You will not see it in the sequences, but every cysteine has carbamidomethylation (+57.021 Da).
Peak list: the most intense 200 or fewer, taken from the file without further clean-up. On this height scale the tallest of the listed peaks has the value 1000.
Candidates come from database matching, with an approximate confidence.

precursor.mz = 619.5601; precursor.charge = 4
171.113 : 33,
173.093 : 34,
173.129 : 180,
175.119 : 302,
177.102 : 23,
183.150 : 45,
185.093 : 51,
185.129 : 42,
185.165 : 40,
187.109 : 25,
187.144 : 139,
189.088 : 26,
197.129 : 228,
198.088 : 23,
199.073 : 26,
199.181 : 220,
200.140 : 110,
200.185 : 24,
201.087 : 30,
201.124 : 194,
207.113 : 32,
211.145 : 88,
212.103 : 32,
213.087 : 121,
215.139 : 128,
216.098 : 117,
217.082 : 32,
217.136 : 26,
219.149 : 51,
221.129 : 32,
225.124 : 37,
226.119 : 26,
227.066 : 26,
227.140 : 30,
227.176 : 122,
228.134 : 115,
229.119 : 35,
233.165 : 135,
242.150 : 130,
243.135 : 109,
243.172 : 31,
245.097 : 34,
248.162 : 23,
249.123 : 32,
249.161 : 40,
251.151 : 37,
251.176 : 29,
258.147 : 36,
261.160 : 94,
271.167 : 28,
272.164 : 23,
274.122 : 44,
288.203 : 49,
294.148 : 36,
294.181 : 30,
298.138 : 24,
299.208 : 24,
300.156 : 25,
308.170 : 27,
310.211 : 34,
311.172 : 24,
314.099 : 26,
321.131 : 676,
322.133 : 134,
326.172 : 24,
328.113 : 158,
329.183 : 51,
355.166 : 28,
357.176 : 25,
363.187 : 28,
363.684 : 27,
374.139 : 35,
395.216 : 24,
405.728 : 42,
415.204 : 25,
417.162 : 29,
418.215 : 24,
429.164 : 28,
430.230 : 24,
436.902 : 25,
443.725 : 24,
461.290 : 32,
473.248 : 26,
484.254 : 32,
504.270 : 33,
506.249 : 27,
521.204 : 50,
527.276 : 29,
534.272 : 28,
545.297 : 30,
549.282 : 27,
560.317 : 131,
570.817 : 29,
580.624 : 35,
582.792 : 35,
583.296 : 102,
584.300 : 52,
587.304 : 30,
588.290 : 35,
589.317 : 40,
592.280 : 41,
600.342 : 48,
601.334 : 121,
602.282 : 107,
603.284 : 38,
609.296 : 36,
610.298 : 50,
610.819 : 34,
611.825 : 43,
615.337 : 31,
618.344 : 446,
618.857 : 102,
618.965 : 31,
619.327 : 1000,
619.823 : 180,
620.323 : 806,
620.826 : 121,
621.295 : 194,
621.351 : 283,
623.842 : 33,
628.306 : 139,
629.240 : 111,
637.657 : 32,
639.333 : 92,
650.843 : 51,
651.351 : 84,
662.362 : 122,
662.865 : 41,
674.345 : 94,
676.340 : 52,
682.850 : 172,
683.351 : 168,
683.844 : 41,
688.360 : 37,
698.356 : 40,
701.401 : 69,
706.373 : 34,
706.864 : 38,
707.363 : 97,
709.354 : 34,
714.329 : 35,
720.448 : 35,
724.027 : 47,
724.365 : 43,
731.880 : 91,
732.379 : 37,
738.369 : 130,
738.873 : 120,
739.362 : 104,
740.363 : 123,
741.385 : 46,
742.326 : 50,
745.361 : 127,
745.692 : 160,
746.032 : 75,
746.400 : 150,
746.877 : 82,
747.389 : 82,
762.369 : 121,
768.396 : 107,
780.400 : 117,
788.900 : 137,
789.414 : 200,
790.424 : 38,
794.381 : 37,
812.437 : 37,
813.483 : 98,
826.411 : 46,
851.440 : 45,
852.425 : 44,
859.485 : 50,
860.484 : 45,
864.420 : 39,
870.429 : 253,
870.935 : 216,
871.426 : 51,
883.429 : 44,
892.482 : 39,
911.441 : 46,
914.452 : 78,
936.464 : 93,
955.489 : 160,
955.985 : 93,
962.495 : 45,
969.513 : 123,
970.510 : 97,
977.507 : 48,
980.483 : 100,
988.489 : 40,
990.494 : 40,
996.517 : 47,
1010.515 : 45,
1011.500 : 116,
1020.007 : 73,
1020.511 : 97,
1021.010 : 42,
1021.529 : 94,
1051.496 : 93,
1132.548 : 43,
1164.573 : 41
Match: GALPDDTEALQSLIDTHKEFM[+15.9949]K (prob. 90%)
Mods: oxidation on M21
Molecular formula: C107H171N27O38S
Calculated mass: 2474.1999 Da
Error: +4.6 ppm
Bonds covered: 11 of 21
Order taken from the database: G1-L3, P4-D5, D6-L10, K18-F20, M21-K22
Ion assignments: 294.15 is y(2), 698.36 is y(5), 418.22 is y(6)^2, 936.46 is y(7), 1051.50 is y(8), 1164.57 is y(9), 582.79 is y(9)^2, 639.33 is y(10)^2, 682.85 is y(11)^2, 746.88 is y(12)^2, 1011.50 is y(17)^2, 745.36 is y(19)^3, 242.15 is b(3), 738.37 is y(12)-NH3^2, 683.35 is y(11)^2 M+1, 738.87 is y(12)-NH3^2 M+1, 745.69 is y(19)^3 M+1, 746.03 is y(19)^3 M+2

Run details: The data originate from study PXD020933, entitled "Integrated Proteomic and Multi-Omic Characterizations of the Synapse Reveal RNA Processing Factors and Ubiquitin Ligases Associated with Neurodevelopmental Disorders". The study's record names Homo sapiens and Mus musculus. The sample: strain: hiPSC-derived induced neurons; material: induced neurons; time: 3 weeks; extract: postsynaptic density fraction. Protein digestion was performed with trypsin. Note that the data were acquired on Q Exactive with HCD fragmentation.